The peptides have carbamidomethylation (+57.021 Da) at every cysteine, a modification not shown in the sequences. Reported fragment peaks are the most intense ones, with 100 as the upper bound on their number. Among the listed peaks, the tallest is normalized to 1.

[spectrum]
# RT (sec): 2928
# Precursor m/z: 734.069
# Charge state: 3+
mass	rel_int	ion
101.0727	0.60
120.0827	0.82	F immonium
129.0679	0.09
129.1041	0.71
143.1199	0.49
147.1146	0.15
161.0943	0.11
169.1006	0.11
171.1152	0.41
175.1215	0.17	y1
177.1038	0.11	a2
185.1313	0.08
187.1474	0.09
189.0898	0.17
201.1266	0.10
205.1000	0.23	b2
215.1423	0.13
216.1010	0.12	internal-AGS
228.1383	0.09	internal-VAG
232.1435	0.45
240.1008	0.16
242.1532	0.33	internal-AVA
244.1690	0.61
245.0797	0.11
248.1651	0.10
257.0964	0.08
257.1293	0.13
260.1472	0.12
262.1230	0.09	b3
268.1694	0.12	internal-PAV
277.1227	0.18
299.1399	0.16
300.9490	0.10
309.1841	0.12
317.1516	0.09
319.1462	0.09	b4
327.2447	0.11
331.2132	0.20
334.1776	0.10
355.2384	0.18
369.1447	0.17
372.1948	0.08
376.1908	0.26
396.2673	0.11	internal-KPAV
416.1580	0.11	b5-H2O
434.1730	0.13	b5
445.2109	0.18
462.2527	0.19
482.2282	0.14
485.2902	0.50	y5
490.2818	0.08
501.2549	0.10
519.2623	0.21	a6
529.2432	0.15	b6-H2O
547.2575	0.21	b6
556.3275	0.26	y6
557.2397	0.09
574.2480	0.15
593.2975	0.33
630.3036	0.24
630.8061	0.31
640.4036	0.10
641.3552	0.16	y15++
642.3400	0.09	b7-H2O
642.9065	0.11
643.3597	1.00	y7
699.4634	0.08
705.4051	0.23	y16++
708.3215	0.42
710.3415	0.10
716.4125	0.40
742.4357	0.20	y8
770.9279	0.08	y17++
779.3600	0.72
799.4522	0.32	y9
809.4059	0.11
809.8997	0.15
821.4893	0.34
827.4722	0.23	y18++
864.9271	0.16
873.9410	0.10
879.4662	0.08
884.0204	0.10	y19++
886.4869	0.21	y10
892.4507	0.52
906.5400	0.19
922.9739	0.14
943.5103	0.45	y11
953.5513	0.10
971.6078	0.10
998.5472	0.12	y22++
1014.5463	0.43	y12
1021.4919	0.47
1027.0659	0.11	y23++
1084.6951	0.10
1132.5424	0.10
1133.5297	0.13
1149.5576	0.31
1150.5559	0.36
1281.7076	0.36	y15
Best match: FGGGN(deam)ILMKPAVAGSGVSAGGPVR (98%)
Molecular formula: C96H158N28O29S; Intensity explained: 36%; Bonds covered: 18 of 23

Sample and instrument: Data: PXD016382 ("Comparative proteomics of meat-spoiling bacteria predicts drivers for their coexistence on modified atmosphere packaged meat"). Experimental condition: material: bacterial cells; medium: meat simulation medium; time: exponential growth phase. The enzyme used for digestion was trypsin. Acquisition: HCD on Q Exactive HF-X.